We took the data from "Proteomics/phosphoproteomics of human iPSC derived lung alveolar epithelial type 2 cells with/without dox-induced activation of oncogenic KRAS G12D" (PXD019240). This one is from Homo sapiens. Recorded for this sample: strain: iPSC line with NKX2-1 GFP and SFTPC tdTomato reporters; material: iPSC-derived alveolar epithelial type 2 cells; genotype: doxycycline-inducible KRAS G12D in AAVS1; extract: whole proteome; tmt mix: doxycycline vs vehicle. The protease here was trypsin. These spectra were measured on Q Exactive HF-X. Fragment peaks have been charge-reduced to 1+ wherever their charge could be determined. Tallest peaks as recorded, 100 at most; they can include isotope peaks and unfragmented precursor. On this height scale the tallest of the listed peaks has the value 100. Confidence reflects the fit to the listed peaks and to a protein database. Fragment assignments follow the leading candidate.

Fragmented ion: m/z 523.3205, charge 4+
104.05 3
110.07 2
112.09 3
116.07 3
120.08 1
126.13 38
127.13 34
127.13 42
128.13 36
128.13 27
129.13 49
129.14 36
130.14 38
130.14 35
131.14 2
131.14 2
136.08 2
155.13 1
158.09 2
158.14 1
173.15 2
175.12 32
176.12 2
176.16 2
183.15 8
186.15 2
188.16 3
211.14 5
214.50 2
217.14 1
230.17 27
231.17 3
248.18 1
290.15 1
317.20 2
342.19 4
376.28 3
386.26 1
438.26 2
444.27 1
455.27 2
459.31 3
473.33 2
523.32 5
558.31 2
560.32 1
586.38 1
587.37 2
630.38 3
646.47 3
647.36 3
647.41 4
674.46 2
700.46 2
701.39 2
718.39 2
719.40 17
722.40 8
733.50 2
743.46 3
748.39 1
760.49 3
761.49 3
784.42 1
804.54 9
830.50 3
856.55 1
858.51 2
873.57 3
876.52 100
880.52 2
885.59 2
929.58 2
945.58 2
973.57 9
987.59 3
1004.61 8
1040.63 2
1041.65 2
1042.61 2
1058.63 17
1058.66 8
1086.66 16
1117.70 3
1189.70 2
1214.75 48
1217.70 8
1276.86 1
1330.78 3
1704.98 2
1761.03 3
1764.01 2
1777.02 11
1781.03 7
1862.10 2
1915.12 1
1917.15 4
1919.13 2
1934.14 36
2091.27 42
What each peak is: imm. M = 104.05, imm. R-NH3 = 112.09, reporter = 126.13, reporter = 127.13, reporter = 127.13, reporter = 128.13, reporter = 128.13, reporter = 129.13, reporter = 129.14, reporter = 130.14, reporter = 130.14, reporter = 131.14, reporter = 131.14, y1-NH3 = 158.09, y1 = 175.12, y1 M+1 = 176.12, int. PI-CO = 183.15, int. PI = 211.14, whole tag = 230.17, whole tag M+1 = 231.17, y2 = 290.15, b1 = 317.20, int. PIM = 342.19, int. PIML = 455.27, int. K[TMT6plex]SD = 560.32, int. LK[TMT6plex]D = 586.38, y3-NH3 = 630.38, a2 = 646.47, y3 = 647.41, b2 = 674.46, a3 = 733.50, y4-NH3 = 743.46, y4 = 760.49, b3 = 761.49, y5-NH3 = 856.55, b4-H2O = 858.51, y5 = 873.57, b4 = 876.52, a5 = 945.58, b5 = 973.57, y6-NH3 = 987.59, y6 = 1004.61, a6 = 1058.66, b6 = 1086.66, y7 = 1117.70, a7 = 1189.70, y8 = 1214.75, b7 = 1217.70, b8 = 1330.78
Best candidate: [TMT6plex]-SK[TMT6plex]SDPIMLLK[TMT6plex]DR [confident, 99%]
Modified residues: a TMT 6/10/11-plex tag on the N-terminus, a TMT 6/10/11-plex tag on K2 and a TMT 6/10/11-plex tag on K10
Chemical formula: C84[13C]12H167N20[15N]3O25S
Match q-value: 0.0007
Protein match: Pyruvate dehydrogenase E1 component subunit alpha, somatic form, mitochondrial (PDHA1, P08559)
Residues: 312-323